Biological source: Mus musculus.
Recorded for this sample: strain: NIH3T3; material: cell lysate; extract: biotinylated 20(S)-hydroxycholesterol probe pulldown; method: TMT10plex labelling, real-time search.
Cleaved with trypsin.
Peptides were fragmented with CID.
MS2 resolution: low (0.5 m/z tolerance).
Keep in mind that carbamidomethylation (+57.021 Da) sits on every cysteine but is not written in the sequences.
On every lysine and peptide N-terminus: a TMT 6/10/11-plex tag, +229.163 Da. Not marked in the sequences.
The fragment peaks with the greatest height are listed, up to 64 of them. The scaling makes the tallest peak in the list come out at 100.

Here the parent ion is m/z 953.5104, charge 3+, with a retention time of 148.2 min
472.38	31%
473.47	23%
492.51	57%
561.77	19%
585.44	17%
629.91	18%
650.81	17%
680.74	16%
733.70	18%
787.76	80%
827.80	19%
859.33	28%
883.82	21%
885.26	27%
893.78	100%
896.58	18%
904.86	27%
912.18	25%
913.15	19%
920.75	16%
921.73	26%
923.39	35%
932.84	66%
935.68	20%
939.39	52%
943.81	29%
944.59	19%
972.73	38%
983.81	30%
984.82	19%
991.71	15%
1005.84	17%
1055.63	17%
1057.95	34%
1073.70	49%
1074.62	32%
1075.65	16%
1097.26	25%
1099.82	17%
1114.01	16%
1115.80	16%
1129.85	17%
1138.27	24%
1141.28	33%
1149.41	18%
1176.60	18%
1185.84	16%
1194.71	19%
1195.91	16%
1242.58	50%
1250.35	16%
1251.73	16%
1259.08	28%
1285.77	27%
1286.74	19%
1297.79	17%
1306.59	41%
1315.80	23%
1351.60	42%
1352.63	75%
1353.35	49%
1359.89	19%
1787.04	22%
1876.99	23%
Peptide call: LEICNLTPDTLTCDSYKK (0.99)
Formula: C116[13C]12H211N26[15N]3O39S2
Theoretical neutral mass: 2857.5174 Da
Mass error: -2.8 ppm
Matched intensity: 41%
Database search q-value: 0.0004
Fragment matches:
  472.38 b2
  492.51 y4^2
  585.44 b3
  629.91 y6^2 or y12^3
  680.74 y7^2
  733.70 y2
  787.76 y9^2
  893.78 y11^2
  896.58 y3
  972.73 b6
  983.81 y4
  984.82 y4 iso1
  991.71 y13-H2O^2
  1055.63 b7-H2O
  1057.95 y14^2
  1073.70 b7
  1074.62 b7 iso1
  1242.58 b17^2
  1259.08 y17^2 or y6
  1285.77 b9
  1286.74 b9 iso1
  1359.89 y7